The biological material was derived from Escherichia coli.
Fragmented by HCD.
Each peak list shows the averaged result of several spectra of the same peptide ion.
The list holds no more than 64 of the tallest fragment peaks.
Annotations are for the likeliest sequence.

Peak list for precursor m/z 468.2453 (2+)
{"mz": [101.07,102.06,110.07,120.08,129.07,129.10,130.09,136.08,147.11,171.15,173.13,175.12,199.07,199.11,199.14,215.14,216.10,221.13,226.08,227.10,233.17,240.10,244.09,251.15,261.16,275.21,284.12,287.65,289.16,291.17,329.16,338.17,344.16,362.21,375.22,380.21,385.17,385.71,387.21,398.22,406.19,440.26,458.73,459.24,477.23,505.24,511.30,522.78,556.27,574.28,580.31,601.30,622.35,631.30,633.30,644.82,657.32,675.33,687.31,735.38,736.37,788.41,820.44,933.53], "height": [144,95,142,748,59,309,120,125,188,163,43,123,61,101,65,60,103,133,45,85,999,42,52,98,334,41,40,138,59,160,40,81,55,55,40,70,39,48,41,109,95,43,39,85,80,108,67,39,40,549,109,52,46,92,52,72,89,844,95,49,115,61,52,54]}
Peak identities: y(1) 147.11, y(3) 291.17, y(4) 406.19, y(5) 477.23, y(6) 574.28, y(6)++ 287.65, y(7) 675.33, y(7)++ 338.17, y(8) 788.41, b(2) 261.16, b(3) 362.21, y(1)-H2O 129.10, y(1)-NH3 130.09, y(6)-H2O 556.27, y(7)-H2O 657.32, y(7)-H2O++ 329.16, y(8)-H2O++ 385.71, a(2) 233.17, precursor-H2O++ 459.24, internal TP 199.11, internal IT 215.14, internal ADG 244.09, internal PAD 284.12, internal TPAD 385.17, imm F 120.08
First choice: FITPADGSK
Assignment confidence: confident
Modifications: none; Elemental formula: C42H66N10O14; Taxon: Escherichia coli; Order not shown by the fragments: G7-S8